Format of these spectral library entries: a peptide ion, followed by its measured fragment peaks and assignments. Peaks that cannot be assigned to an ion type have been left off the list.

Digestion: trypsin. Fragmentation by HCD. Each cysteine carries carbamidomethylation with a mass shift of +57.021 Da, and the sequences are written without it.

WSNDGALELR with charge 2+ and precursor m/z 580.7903
974.492|59 y9
887.457|36 y8
870.426|7 y8-NH3
773.413|20 y7
658.391|44 y6
601.367|13 y5
530.330|16 y4
486.167|5 b4-NH3
417.248|7 y3
288.203|18 y2
274.119|6 b2
175.119|100 y1
159.092|100 immonium W
158.092|21 y1-NH3
Certainty: high, 99%

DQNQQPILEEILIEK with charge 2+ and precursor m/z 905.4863
1324.757|8 y11
1307.754|13 y11-NH3
1196.714|100 y10
1099.663|6 y9
986.577|14 y8
873.487|12 y7
744.451|6 y6
695.400|29 PILEEI internal
615.408|11 y5
614.252|17 b5
597.226|14 b5-NH3
582.316|18 PILEE internal
502.318|17 y4
486.195|30 b4
485.262|10 ILEE internal
469.169|10 b4-NH3
468.178|5 b4-H2O
453.272|7 PILE internal
389.241|11 y3
371.169|13 QNQ internal
358.138|20 b3
341.108|8 b3-NH3
324.227|5 PIL internal
276.157|11 y2
258.145|12 y2-H2O
257.125|8 QQ internal
244.093|46 b2
243.108|26 QN internal
227.177|4 IL internal
227.066|9 b2-NH3
226.083|18 b2-H2O
216.096|4 a2
211.144|5 PI internal
183.151|5 PI-CO internal
Certainty: high, 99%

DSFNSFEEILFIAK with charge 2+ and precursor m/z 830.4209
1310.698|43 y11
1293.697|22 y11-NH3
1196.650|59 y10
1109.631|45 y9
962.555|84 y8
833.521|35 y7
704.481|22 y6
591.388|64 y5
519.251|16 FEEI internal
478.307|80 y4
332.125|68 b3-H2O
331.233|27 y3
262.120|40 FN internal
218.151|100 y2
203.067|32 b2
202.083|28 NS internal
175.072|23 a2
Certainty: high, 99%

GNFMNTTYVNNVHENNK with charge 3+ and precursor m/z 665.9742
1230.582|32 y10
1067.515|49 y9
968.462|61 y8
854.417|23 y7
657.809|24 y11-NH3++
641.301|52 y5
616.299|28 y10++ M+1
615.797|22 y10++
534.266|19 y9++
504.247|35 y4
375.202|18 y3
319.142|62 b3
261.158|25 y2
172.072|100 b2
155.045|34 b2-NH3
Certainty: high, 99%